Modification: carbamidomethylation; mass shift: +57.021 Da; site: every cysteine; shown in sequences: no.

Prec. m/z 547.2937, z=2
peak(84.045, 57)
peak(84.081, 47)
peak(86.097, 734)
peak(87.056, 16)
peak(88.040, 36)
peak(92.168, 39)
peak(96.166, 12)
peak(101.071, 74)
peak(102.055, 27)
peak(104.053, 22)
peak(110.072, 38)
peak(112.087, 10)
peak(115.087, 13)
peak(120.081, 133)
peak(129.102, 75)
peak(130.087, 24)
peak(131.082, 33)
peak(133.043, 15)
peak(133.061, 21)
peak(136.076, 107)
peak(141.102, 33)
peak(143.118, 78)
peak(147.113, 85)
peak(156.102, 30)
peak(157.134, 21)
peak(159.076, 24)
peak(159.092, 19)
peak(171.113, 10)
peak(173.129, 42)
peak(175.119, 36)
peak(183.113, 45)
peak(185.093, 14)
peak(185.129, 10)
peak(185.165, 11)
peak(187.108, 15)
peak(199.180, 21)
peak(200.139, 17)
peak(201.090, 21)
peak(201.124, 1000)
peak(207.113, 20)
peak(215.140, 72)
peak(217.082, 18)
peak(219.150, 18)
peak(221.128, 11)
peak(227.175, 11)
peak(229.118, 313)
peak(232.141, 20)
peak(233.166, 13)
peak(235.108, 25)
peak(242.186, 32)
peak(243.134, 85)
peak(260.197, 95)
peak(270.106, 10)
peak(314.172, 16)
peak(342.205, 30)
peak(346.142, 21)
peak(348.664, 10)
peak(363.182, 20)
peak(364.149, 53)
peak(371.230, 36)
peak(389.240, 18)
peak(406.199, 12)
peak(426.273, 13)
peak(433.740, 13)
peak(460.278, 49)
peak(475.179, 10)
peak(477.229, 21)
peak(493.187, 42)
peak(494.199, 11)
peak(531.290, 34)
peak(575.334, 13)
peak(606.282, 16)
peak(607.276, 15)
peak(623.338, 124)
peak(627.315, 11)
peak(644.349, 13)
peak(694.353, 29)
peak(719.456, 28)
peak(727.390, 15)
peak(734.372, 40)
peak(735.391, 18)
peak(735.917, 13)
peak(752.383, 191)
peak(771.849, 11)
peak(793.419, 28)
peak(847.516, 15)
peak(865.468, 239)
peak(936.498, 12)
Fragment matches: imm(E-H2O) at 84.045, imm(K-NH3) at 84.081, imm(L/I) at 86.097, a1+ at 88.040, imm(E) at 102.055, y1-H2O+ at 129.102, y1-NH3+ at 130.087, imm(Y) at 136.076, y1+ at 147.113, int(II-CO) at 199.180, a2+ at 201.124, int(YA-CO) at 207.113, int(IE-CO) at 215.140, int(II) at 227.175, b2+ at 229.118, int(YA) at 235.108, y2-H2O+ at 242.186, int(IE) at 243.134, y2+ at 260.197, int(AEL) at 314.172, b3+ at 342.205, int(EYA-H2O) at 346.142, int(EYA) at 364.149, y3-H2O+ at 371.230, y3+ at 389.240, int(IEY) at 406.199, y4+ at 460.278, y5+ at 623.338, y6-H2O+ at 734.372, y6+ at 752.383, y7+ at 865.468
Assignment: DIIEYAELK
Conf.: high, 99%
Precursor error: +2.3 ppm | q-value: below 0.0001 | Taxon: Mus musculus

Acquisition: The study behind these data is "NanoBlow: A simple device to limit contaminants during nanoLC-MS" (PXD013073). In terms of species, the sample is from Mus musculus. Recorded for this sample: material: brain tryptic digest; dose: 100 ng peptide injected. Proteins were subjected to digestion with trypsin. Recorded with HCD fragmentation (instrument: Q Exactive).